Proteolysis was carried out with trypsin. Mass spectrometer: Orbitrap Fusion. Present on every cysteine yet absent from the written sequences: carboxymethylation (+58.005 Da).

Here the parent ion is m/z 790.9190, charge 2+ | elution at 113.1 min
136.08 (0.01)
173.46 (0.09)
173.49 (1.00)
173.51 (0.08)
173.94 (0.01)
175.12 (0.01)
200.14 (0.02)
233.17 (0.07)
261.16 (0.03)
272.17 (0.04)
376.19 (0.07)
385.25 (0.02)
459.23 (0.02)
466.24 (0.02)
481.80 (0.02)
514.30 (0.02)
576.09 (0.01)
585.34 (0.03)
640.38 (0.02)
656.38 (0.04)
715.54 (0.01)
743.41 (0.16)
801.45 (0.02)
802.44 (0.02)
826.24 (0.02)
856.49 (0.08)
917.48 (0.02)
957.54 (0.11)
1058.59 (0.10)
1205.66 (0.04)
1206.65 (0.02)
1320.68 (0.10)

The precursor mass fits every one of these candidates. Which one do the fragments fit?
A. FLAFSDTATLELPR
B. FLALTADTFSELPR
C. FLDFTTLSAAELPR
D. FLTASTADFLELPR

Choice C (FLDFTTLSAAELPR). Matched fragment ions of the b and y series: 6 for A, 6 for B, 14 for C and 6 for D.

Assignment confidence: 0.99
Annotation: {"y1": 175.12, "y2": 272.17, "y3": 385.25, "y4": 514.30, "y5": 585.34, "y6": 656.38, "y7": 743.41, "y8": 856.49, "y9": 957.54, "y10": 1058.59, "y11": 1205.66, "y12": 1320.68, "b2": 261.16, "b3": 376.19, "a2": 233.17}